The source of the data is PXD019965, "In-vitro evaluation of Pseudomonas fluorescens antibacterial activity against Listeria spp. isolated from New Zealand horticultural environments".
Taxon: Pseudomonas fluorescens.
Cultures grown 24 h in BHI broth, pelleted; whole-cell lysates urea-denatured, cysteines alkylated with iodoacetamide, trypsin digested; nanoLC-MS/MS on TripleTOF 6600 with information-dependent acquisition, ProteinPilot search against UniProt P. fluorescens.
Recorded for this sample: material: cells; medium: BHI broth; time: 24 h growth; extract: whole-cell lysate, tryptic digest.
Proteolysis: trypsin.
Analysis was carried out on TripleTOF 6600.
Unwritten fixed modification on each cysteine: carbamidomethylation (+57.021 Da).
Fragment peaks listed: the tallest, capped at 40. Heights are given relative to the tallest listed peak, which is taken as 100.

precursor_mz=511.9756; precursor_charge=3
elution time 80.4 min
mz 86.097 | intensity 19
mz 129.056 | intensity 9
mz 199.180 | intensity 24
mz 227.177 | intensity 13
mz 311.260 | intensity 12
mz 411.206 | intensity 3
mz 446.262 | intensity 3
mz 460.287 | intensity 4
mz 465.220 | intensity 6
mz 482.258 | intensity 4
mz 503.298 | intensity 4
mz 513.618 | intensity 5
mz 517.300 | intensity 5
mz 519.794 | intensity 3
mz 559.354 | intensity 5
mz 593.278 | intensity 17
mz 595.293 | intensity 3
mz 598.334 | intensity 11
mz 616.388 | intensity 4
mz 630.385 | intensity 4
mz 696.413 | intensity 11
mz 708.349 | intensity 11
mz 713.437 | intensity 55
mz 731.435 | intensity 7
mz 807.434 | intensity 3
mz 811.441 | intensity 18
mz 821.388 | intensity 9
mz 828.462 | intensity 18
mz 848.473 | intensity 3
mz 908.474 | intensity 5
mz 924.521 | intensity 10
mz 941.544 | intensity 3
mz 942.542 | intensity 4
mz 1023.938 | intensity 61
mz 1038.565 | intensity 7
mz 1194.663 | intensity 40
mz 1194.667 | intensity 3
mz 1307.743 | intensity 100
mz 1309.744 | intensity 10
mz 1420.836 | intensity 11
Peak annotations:
460.287	y4
559.354	y5
696.413	y6
811.441	y7
924.521	y8
1038.565	y9
519.794	y9 2+
1194.663	y11
1307.743	y12
1420.836	y13
227.177	b2
199.180	a2
86.097	immonium L/I
What it could be:
1) ILLGVNIDHVATLR (prob. 99%)
Molecular formula: C69H120N20O19 | Calculated mass: 1532.9039 Da | Precursor mass error: +0.7 ppm | Share of listed intensity explained: 48% | Bonds covered: 9 of 13 | Species: Pseudomonas fluorescens | Stretches of unproven order: G4-V5, A11-R14
Likely co-fragmented peptide: GHQAAQLDPLGLWK (3+, m/z 511.94): b5 465.220, y4 503.298, b6 593.278, y6 713.437, b8 821.388, y7 828.462, y8 941.544